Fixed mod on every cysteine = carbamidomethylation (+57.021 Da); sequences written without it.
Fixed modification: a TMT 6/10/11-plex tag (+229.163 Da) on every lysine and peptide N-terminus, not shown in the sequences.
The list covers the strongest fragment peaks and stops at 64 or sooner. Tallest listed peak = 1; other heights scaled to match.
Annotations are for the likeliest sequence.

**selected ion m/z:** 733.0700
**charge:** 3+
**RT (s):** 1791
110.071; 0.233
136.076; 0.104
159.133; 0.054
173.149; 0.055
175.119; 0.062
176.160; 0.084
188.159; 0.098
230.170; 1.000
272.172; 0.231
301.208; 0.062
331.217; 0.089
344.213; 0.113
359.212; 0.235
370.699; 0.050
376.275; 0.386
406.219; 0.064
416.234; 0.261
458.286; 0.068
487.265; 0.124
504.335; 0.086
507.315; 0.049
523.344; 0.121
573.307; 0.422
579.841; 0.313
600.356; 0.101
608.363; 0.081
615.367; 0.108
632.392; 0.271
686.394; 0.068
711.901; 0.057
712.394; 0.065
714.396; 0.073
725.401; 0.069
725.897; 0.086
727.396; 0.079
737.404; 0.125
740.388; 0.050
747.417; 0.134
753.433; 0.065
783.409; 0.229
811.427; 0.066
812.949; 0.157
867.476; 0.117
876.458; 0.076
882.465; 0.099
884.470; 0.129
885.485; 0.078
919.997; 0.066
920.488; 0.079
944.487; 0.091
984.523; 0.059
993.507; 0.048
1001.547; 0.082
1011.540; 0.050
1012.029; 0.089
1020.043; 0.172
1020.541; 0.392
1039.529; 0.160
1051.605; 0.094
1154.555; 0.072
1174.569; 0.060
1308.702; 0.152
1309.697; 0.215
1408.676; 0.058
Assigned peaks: 136.076 (imm. Y); 230.170 (intact tag); 331.217 (a1); 359.212 (b1); 376.275 (y1); 458.286 (b2); 504.335 (y2); 573.307 (b3); 579.841 (b6²⁺); 615.367 (y3-NH3); 632.392 (y3); 686.394 (b4); 725.897 (b8²⁺); 727.396 (p-NH3³⁺); 747.417 (y4); 783.409 (b9²⁺); 812.949 (y9²⁺); 876.458 (y5); 919.997 (y11²⁺); 1039.529 (y6); 1154.555 (y7)
Possible sequences:
1) EVDLKDYEDQQK, 99%
Mods: only the fixed ones
Formula: C88[13C]12H160N19[15N]3O32
Bonds covered: 11 of 11
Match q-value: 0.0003
Protein match: Fibrinogen alpha chain (FGA, P02671)
Residues: 191-202
Neutral mass: 2196.188 Da
Residues the ladder does not order: none

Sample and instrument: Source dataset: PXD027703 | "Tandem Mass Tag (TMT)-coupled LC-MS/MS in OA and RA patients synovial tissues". Source organism: Homo sapiens. The sample: run type: fraction series; material: synovial tissue; mixed groups: rheumatoid arthritis pools and osteoarthritis pools; extract: high pH reversed-phase peptide fraction. The digesting enzyme was trypsin. Instrument: Q Exactive, HCD.